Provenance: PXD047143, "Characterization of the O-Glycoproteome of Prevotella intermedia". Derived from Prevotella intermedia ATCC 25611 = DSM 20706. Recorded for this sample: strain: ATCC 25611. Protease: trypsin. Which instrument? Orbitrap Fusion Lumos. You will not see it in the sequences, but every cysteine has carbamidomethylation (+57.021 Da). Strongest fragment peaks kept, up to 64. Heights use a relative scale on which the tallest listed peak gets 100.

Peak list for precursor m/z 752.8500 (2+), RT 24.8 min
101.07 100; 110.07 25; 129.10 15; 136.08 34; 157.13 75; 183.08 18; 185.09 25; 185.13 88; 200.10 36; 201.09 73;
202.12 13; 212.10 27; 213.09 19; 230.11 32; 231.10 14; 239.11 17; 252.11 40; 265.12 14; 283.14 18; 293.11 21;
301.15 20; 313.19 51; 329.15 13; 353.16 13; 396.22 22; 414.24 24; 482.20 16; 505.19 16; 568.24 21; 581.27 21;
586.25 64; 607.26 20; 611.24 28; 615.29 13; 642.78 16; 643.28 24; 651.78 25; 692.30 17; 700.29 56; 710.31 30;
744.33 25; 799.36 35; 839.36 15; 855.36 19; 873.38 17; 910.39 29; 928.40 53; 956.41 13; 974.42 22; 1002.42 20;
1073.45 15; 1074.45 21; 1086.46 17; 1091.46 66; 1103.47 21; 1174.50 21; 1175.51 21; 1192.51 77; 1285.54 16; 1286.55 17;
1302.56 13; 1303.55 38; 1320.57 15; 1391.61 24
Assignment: IAQTYEVNHTEEA [0.99]
Calculated mass: 1503.6842 Da; Cleavages seen: 8 of 12; Measured neutral mass: 1503.685 Da
Annotation:
101.07 Imm-Q
185.13 b2
1192.51 y10
157.13 a2
201.09 y2-H2O
1091.46 y9
586.25 y5
700.29 y6
928.40 y8
313.19 b3
252.11 int(NH)
1303.55 y11-NH3
200.10 int(AQ)
799.36 y7
136.08 Imm-Y
230.11 int(QT)
910.39 y8-H2O
212.10 int(QT-H2O)
744.33 p-NH3(2+)
110.07 Imm-H
651.78 y11-H2O(2+)
1391.61 y12
414.24 b4
396.22 b4-H2O
293.11 int(YE)
1175.51 y10-H2O iso1
1174.50 y10-H2O
568.24 y5-H2O
301.15 int(AQT)
213.09 int(TE-H2O)
283.14 int(AQT-H2O)
239.11 int(HT)
482.20 int(NHTE)
1073.45 y9-H2O
1320.57 y11
231.10 int(TE)
265.12 int(TY)
353.16 int(NHT)
202.12 int(QT-CO)
1302.56 y11-H2O